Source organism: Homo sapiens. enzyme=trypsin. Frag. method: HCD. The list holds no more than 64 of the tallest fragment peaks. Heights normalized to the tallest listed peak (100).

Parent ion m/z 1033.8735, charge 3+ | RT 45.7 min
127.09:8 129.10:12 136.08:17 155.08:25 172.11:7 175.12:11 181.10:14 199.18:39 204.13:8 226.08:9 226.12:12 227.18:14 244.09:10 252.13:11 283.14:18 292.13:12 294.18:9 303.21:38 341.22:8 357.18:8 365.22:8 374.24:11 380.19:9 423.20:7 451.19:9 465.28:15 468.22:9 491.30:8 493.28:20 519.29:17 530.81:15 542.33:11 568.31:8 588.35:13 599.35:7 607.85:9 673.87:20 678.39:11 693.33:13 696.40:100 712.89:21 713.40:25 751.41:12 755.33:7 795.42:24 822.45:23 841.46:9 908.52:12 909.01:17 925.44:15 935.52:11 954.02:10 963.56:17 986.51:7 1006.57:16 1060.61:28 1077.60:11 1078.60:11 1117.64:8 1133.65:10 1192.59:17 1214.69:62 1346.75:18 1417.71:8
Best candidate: GLKGDNGVGQPGLPGAPGQGGAPGPPGLPGPAGLGK
Assignment confidence: high
Error: -8.9 ppm
Bonds covered: 11 of 35
Measured neutral mass: 3098.599 Da
Order not shown by the fragments: G1-L13, P14-A16, P17-A22, P26-L28, P31-A32, G33-L34, G35-K36
Matched peaks: [(129.10, "y1-H2O"), (204.13, "y2"), (226.12, "internal PGA"), (252.13, "internal PGP"), (283.14, "internal GQP"), (365.22, "internal PGLP"), (374.24, "y4"), (380.19, "internal PGAPG"), (468.22, "internal PGQGGA"), (493.28, "internal PGLPGA"), (519.29, "internal PGPPGL"), (530.81, "y12++"), (542.33, "y6"), (599.35, "y7"), (607.85, "y14++"), (696.40, "y8"), (841.46, "y20++"), (954.02, "y23++"), (963.56, "y11"), (1060.61, "y12"), (1117.64, "y13"), (1214.69, "y14")]